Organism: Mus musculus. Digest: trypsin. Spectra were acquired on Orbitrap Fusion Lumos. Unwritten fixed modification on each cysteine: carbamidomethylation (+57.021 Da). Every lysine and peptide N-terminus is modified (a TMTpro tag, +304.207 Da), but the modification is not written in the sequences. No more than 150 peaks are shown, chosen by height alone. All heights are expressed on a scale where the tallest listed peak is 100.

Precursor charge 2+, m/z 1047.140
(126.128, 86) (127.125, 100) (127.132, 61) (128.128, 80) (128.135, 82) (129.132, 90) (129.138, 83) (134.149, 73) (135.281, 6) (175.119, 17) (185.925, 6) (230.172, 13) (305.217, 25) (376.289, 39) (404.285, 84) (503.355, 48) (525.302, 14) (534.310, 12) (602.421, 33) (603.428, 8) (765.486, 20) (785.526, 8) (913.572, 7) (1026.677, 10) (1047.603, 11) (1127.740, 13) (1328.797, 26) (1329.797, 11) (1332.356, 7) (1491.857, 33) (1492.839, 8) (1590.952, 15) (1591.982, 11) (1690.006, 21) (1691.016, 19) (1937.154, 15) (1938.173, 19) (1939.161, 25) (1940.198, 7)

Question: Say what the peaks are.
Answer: 175.119 y1 +R, 785.526 y7, 913.572 y8 +Q, 1026.677 y9 +I, 1328.797 y12 +SNT, 1491.857 y13 +Y, 1590.952 y14 +V, 1690.006 y15 +V, 404.285 b1 +V, 503.355 b2 +V, 602.421 b3 +V, 765.486 b4 +Y, 376.289 a1, 305.217 whole tag, 126.128 reporter ion, 127.125 reporter ion, 127.132 reporter ion, 128.128 reporter ion, 128.135 reporter ion, 129.132 reporter ion, 129.138 reporter ion, 134.149 reporter ion, 603.428 b3 13C, 1329.797 y12 13C, 1691.016 y15 13C

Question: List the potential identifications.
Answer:
* VVVYSNTIQSIIAIIR (prob. 99%)